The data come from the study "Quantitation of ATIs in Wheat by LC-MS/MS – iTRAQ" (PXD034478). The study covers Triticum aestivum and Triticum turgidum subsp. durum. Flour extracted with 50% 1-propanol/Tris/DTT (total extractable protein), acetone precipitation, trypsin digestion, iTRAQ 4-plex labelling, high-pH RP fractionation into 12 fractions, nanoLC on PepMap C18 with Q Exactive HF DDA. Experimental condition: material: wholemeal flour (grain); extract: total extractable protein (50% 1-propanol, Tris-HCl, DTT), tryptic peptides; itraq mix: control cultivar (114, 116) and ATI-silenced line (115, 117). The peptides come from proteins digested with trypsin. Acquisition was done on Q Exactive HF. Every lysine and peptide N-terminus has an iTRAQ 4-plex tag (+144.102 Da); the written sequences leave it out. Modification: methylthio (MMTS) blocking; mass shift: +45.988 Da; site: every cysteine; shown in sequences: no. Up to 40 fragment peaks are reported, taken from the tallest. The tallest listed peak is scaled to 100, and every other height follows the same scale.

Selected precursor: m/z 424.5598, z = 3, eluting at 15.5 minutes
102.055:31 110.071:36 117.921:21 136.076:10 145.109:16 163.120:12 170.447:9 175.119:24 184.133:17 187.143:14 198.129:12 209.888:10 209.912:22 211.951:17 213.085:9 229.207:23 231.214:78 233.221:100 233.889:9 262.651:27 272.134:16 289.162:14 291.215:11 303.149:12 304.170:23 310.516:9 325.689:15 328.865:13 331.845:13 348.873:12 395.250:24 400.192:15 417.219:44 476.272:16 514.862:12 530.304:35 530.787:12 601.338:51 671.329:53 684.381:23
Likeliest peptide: LHEM[Oxidation]ALQNR (prob. 0.99)
PTMs: oxidation on M4
Chemical formula: C50[13C]3H90N17[15N]O16S
Precursor mass error: +0.1 ppm
Cleavages seen: 7 of 8
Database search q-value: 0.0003
Precursor neutral mass: 1270.658 Da
Ions assigned: {"175.119": "y1", "289.162": "y2", "417.219": "y3", "530.304": "y4", "601.338": "y5", "395.250": "b2", "198.129": "b2^2", "262.651": "b3^2", "671.329": "b4", "272.134": "y2-NH3", "400.192": "y3-NH3", "684.381": "y6-CH4SO", "102.055": "imm. E", "110.071": "imm. H", "145.109": "intact tag"}